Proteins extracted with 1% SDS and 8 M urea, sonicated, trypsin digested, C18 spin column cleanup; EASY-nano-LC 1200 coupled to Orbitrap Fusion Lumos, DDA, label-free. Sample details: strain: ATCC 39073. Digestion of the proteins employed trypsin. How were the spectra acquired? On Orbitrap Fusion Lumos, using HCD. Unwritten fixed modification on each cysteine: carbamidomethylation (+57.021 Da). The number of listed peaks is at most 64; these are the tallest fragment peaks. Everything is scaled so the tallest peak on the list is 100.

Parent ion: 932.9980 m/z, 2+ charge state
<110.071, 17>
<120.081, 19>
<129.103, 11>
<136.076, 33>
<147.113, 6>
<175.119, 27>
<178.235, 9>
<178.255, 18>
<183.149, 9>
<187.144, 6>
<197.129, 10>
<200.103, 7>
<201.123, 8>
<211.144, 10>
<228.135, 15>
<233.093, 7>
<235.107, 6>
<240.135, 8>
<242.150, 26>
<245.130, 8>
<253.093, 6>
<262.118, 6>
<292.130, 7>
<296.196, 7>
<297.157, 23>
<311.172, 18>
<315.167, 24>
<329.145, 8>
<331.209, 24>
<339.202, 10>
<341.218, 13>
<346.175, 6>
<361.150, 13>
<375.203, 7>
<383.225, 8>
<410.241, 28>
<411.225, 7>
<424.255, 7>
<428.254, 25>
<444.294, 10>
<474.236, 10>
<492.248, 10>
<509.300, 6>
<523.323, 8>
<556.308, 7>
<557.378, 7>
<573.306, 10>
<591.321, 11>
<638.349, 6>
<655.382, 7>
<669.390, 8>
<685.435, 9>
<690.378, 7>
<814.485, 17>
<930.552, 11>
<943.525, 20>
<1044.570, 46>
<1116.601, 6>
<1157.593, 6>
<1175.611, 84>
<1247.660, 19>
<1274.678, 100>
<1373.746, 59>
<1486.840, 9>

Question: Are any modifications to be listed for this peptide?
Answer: Nope.

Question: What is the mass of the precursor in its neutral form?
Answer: (m/z − 1.00728) × 2 = 1863.981 Da.

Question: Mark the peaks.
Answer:
* 175.12 = y1
* 331.21 = y3
* 444.29 = y4
* 557.38 = y5
* 685.44 = y6
* 814.49 = y7
* 943.53 = y8
* 1044.57 = y9
* 1175.61 = y10
* 1274.68 = y11
* 1373.75 = y12
* 1486.84 = y13
* 292.13 = b3
* 492.25 = b5
* 591.32 = b6
* 690.38 = b7
* 1157.59 = y10-H2O
* 361.15 = b4-H2O
* 474.24 = b5-H2O
* 573.31 = b6-H2O
* 201.12 = internal SL
* 235.11 = internal AY
* 242.15 = internal QL
* 136.08 = imm. Y

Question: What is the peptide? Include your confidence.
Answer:
* GAYSLVVMTEEQLIGVR (prob. 99%)